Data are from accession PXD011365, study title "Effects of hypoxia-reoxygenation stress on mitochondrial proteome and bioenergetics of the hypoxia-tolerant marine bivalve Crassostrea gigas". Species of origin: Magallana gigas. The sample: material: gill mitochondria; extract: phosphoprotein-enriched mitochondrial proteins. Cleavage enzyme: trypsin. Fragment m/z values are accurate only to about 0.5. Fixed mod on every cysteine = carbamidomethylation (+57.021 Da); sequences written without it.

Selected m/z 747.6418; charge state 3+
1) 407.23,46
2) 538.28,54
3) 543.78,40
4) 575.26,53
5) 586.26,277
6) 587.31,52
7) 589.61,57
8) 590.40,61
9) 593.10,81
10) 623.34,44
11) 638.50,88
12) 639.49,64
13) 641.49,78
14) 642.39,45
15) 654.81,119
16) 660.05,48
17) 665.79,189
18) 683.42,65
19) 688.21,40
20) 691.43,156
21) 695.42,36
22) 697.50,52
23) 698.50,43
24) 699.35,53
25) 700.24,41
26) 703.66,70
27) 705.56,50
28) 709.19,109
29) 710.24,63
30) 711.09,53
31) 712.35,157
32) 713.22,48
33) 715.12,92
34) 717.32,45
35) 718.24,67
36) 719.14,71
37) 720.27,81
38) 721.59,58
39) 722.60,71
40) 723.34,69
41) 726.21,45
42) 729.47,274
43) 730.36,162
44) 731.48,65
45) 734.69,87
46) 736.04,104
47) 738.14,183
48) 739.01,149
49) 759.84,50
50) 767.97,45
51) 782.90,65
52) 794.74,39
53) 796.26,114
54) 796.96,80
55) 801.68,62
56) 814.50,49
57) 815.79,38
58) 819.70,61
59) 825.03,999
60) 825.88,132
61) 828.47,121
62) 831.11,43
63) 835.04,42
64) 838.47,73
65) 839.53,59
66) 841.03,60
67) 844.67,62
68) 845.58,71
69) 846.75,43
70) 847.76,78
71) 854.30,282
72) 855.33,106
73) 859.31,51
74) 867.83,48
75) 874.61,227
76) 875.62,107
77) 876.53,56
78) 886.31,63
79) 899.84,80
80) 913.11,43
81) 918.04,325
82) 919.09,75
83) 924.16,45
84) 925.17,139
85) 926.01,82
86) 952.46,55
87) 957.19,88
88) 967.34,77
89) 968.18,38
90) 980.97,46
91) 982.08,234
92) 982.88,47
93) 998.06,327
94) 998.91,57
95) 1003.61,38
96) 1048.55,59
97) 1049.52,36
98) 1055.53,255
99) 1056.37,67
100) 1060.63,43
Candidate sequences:
- MDCSVGGDHPYYCIPNAER [0.99]
Protein match: Uncharacterized protein (A0A8W8IM57) | Order not fixed by the main ion series: G7-C13, P15-R19
What each peak is: b(3) at 407.23, y(5) at 586.26, y(5) iso1 at 587.31, b(5) or y(9)++ at 593.10, y(17)+++ at 665.79, y(6) at 699.35, y(13)++ at 796.26, y(14)++ at 825.03, b(14)++ at 828.47, y(15)++ at 874.61, y(16)++ at 918.04, y(17)++ at 998.06, y(18)++ at 1055.53